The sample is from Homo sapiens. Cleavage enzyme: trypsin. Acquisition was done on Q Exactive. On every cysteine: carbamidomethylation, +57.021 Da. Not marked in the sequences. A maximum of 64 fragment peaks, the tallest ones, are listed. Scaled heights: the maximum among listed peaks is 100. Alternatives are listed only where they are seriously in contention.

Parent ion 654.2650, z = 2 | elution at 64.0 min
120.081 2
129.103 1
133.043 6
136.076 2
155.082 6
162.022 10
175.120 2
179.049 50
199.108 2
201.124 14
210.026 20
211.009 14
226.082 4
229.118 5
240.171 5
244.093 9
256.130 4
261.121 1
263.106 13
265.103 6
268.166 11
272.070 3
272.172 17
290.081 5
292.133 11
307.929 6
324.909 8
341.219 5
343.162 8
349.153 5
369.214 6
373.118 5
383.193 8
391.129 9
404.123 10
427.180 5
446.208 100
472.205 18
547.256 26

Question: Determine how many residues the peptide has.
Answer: It contains 11 residues.

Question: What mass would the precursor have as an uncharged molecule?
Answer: The neutral mass is 1306.515 Da, from (m/z − 1.00728) × 2.

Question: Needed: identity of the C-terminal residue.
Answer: C, that is, cysteine.

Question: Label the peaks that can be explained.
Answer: y1 = 179.049; y2 = 292.133; y3 = 349.153; y4 = 446.208; y5 = 547.256; b2 = 229.118; b3 = 343.162; b4 = 472.205; a2 = 201.124; PG internal = 155.082; TP internal = 199.108; NE-H2O internal = 226.082; NE internal = 244.093; TPG internal = 256.130; PGI internal = 268.166; EC-H2O internal = 272.070; EC internal = 290.081; TPGI internal = 369.214; CET-H2O internal = 373.118; CET internal = 391.129; NEC internal = 404.123; C(cam) immonium = 133.043

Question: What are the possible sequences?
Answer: DINECETPGIC
Posterior probability: 99%
Close rivals: n/a

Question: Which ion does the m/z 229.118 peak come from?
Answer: m/z 229.118 represents b2, namely the first 2 residues (DI), charge 1+.